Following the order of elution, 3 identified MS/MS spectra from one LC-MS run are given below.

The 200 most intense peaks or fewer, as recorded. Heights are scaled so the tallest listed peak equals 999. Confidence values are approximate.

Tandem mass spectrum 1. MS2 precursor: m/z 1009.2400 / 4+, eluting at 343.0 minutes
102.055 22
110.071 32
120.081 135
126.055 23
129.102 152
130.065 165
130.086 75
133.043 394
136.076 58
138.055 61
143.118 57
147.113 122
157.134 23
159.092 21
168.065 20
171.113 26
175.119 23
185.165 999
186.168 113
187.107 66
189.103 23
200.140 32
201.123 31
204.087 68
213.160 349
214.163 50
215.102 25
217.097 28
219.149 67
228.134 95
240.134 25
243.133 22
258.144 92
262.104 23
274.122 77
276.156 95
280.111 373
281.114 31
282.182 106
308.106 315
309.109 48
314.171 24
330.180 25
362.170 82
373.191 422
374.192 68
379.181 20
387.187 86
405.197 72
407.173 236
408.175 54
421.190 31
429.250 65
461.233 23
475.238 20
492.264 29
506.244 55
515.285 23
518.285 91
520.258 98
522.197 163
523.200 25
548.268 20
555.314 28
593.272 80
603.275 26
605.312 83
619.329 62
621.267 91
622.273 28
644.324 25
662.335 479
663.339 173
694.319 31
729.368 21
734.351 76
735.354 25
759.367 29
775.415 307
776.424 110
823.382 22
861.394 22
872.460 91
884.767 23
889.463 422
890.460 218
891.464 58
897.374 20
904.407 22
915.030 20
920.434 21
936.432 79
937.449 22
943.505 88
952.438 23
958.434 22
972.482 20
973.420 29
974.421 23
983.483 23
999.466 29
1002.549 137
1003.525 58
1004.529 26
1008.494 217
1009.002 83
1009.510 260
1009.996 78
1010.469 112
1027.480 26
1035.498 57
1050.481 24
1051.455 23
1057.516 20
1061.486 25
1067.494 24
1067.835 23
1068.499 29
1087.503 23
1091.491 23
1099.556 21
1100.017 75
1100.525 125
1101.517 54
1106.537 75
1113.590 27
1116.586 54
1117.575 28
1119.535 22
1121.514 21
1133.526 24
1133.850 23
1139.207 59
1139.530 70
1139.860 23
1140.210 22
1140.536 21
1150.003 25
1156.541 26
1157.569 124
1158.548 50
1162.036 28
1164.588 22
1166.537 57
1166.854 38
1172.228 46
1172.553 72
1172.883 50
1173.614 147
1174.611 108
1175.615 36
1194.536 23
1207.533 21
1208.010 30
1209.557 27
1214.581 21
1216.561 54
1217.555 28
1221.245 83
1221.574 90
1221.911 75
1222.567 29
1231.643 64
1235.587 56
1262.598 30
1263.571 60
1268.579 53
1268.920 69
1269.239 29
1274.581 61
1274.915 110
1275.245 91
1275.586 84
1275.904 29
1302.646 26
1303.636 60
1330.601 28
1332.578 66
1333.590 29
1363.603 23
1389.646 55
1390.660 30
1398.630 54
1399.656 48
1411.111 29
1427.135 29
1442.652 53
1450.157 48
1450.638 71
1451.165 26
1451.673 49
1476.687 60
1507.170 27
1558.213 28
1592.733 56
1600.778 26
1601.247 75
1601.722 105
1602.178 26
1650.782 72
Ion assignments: y1 = 147.113; y2 = 276.156; y3 = 405.197; y4 = 518.285; y5 = 605.312; y6 = 662.335; y7 = 775.415; y8 = 889.463; y9 = 1002.549; y10 = 1116.586; y11 = 1173.614; y12 = 1302.646; y14 = 1476.687; y16 = 1650.782; y21²⁺ = 1100.017; y27²⁺ = 1450.157; y30²⁺ = 1600.778; y30³⁺ = 1067.494; y31³⁺ = 1100.525; b2 = 213.160; b3 = 373.191; b4 = 520.258; b5 = 619.329; b6 = 734.351; b17²⁺ = 999.466; b20²⁺ = 1156.541; b22²⁺ = 1235.587; y1-H2O = 129.102; y1-NH3 = 130.086; y2-H2O = 258.144; y3-H2O = 387.187; y6-H2O = 644.324; y10-NH3 = 1099.556; y21-NH3²⁺ = 1091.491; b27-NH3²⁺ = 1450.638; b28-H2O²⁺ = 1507.170; a2 = 185.165; a4 = 492.264; internal LG-CO = 143.118; internal LG = 171.113; internal VS = 187.107; internal LN-CO = 200.140; internal SL = 201.123; internal VD = 215.102; internal LN = 228.134; internal LE = 243.133; internal SSS = 262.104; internal IC[Carbamidomethyl] = 274.122; internal C[Carbamidomethyl]F-CO = 280.111; internal C[Carbamidomethyl]F = 308.106; internal VDV = 314.171; internal FVD = 362.170; internal C[Carbamidomethyl]FV = 407.173; internal IC[Carbamidomethyl]F = 421.190; internal C[Carbamidomethyl]FVD = 522.197; imm. E = 102.055; imm. F = 120.081; imm. C(cam) = 133.043; imm. Y = 136.076; a2+i = 186.168; b2+i = 214.163; internal C[Carbamidomethyl]F-CO+i = 281.114; internal C[Carbamidomethyl]F+i = 309.109; b3+i = 374.192; internal C[Carbamidomethyl]FV+i = 408.175; internal C[Carbamidomethyl]FVD+i = 523.200; y6+i = 663.339; b6+i = 735.354; y7+i = 776.424; y8+i = 890.460; y8+2i = 891.464; y30³⁺+i = 1067.835; y11+i = 1174.611; y11+2i = 1175.615
First choice: VIC[Carbamidomethyl]FVDVSTLNVEDKDYKDAASSSSEGNLNLGSLEEK picked at isotope +1
Probability: 85%
Molecular formula: C171H274N44O66S
Taxon: Homo sapiens
Stretches of unproven order: V1-I2, S8-L10, N11-D16, K18-A20

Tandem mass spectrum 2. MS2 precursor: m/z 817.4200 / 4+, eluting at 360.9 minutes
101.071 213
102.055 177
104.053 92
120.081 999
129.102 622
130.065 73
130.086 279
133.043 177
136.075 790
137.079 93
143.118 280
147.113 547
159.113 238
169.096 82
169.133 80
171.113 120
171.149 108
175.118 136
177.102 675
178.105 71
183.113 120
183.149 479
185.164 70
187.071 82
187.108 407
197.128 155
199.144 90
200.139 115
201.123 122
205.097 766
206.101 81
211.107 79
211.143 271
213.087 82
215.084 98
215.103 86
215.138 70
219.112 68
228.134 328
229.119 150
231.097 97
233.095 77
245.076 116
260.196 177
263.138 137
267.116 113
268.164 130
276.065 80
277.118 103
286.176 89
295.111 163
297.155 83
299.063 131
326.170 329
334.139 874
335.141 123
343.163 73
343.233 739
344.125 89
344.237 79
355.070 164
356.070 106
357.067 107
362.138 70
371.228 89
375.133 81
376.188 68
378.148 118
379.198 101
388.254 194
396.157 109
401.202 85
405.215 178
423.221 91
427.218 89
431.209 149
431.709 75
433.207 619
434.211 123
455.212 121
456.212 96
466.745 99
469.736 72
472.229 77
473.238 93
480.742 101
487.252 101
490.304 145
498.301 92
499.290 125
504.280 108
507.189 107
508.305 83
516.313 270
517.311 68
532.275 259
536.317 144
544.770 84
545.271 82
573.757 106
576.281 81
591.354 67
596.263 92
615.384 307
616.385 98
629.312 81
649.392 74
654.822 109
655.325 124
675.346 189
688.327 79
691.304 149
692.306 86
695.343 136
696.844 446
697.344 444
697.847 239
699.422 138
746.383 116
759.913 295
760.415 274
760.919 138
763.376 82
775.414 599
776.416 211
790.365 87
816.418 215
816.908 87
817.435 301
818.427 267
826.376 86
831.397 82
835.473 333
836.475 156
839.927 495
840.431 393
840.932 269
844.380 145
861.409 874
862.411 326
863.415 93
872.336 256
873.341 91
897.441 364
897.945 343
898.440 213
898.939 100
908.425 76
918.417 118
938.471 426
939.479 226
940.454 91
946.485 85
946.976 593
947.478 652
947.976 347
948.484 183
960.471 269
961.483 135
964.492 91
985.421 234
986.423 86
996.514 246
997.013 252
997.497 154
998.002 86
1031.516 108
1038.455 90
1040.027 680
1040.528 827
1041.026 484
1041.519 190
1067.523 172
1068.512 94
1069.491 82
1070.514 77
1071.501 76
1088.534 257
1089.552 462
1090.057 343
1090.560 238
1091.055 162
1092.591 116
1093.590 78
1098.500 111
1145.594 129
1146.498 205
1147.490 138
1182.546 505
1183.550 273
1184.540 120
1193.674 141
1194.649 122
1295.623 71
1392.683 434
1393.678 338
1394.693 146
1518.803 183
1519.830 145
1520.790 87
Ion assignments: y1 = 147.113; y3 = 343.233; y4 = 490.304; y5 = 591.354; y7 = 835.473; y13²⁺ = 759.913; y14²⁺ = 839.927; y15²⁺ = 897.441; y16²⁺ = 946.976; y17²⁺ = 996.514; y18²⁺ = 1040.027; y19²⁺ = 1089.552; b2 = 171.113; b6 = 675.346; b7 = 746.383; b8 = 861.409; b8²⁺ = 431.209; b9 = 960.471; b9²⁺ = 480.742; b10 = 1088.534; b10²⁺ = 544.770; y1-H2O = 129.102; y1-NH3 = 130.086; y16-NH3²⁺ = 938.471; y18-NH3²⁺ = 1031.516; b8-NH3 = 844.380; b9-NH3²⁺ = 472.229; b10-NH3 = 1071.501; b12-NH3²⁺ = 629.312; a2 = 143.118; internal VSV-H2O = 268.164; internal VSV = 286.176; internal PDL = 326.170; internal DVQ = 343.163; internal VDC[Carbamidomethyl] = 375.133; internal SVVD = 401.202; internal PDLT = 427.218; imm. Q = 101.071; imm. E = 102.055; imm. F = 120.081; imm. C(cam) = 133.043; y3+i = 344.237; b8²⁺+i = 431.709; b10²⁺+i = 545.271; y13²⁺+i = 760.415; y13²⁺+2i = 760.919; y7+i = 836.475; y14²⁺+i = 840.431; y14²⁺+2i = 840.932; b8+i = 862.411; b8+2i = 863.415; y15²⁺+i = 897.945; y15²⁺+2i = 898.440; y15²⁺+3i = 898.939; y16²⁺+i = 947.478; y16²⁺+2i = 947.976; y16²⁺+3i = 948.484; y17²⁺+i = 997.013; y18²⁺+i = 1040.528; y18²⁺+2i = 1041.026; y18²⁺+3i = 1041.519; y19²⁺+i = 1090.057; y19²⁺+2i = 1090.560; y19²⁺+3i = 1091.055
First choice: GLKDNFADVQVSVVDC[Carbamidomethyl]PDLTKEPFTFPVK picked at isotope +1
Probability: 90%
Molecular formula: C148H229N35O46S
Taxon: Homo sapiens
Stretches of unproven order: G1-L2, K3-F6, P17-E22, P23-F24, P27-V28
Looks chimeric with: GFEVVYMTEPIDEYC[Carbamidomethyl]VQQLK/3 at m/z 816.72, with b2 = 205.097; y2 = 260.196; b3 = 334.139; y3 = 388.254; b4 = 433.207; y4 = 516.313; b5 = 532.275; y5 = 615.384; b6 = 695.343; y6 = 775.414; b7 = 826.376; y8 = 1067.523; y9 = 1182.546; y10 = 1295.623; y11 = 1392.683

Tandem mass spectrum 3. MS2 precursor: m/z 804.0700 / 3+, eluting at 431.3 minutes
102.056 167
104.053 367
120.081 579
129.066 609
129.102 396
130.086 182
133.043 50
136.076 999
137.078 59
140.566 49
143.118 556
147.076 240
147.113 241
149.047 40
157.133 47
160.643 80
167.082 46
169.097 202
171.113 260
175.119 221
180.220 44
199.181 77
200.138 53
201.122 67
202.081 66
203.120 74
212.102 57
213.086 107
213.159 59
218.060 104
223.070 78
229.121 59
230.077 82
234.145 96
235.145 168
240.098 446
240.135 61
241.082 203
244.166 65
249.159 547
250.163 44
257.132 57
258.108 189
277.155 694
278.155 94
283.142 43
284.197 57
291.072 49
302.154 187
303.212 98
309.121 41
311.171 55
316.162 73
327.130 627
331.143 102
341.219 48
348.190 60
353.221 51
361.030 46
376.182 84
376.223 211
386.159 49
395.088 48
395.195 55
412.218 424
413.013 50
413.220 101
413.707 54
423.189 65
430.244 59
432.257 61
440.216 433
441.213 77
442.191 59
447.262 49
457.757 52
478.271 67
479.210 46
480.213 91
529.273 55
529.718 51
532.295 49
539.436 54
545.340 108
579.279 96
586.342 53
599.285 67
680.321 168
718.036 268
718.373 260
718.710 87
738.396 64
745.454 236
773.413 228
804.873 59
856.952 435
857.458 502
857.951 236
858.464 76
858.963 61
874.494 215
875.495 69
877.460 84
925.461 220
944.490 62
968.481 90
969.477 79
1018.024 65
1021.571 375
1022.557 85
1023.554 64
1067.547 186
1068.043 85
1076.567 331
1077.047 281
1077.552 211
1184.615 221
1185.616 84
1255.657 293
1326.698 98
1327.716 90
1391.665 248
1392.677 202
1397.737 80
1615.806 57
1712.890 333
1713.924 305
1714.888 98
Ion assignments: y1 = 175.119; y2 = 303.212; y3 = 432.257; y4 = 545.340; y6 = 745.454; y7 = 874.494; y8 = 1021.571; y9 = 1184.615; y10 = 1255.657; y11 = 1326.698; y12 = 1397.737; y15 = 1712.890; y15²⁺ = 856.952; y19²⁺ = 1077.047; b2 = 258.108; y7-NH3 = 857.458; b2-H2O = 240.098; b2-NH3 = 241.082; a1 = 102.056; internal PAF = 316.162; internal PAFAAA = 529.273; imm. F = 120.081; imm. Y = 136.076; imm. Y+i = 137.078; y7-NH3+i = 858.464; y7+i = 875.495; y19²⁺+i = 1077.552; y9+i = 1185.616
First choice: EQPDN[Deamidated]IPAFAAAYFESLLEKR
Probability: 98%
Molecular formula: C110H164N26O35
Taxon: Homo sapiens
Stretches of unproven order: E1-Q2, P3-I6, P7-F9, S16-L17
Looks chimeric with: YLVALGC[Carbamidomethyl]IKPLC[Carbamidomethyl]DLLTVMDSK/3 at m/z 803.76, with y1 = 147.113; y2 = 234.145; b2 = 277.155; b3 = 376.223; b4 = 447.262; y4 = 480.213; y5 = 579.279

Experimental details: Source organism: Homo sapiens. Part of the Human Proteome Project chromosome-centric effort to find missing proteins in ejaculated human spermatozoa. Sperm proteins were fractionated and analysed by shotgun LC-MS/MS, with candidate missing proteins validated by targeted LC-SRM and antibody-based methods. Conditions of this sample: material: ejaculated spermatozoa. The digestion used trypsin. Fragmentation technique: HCD.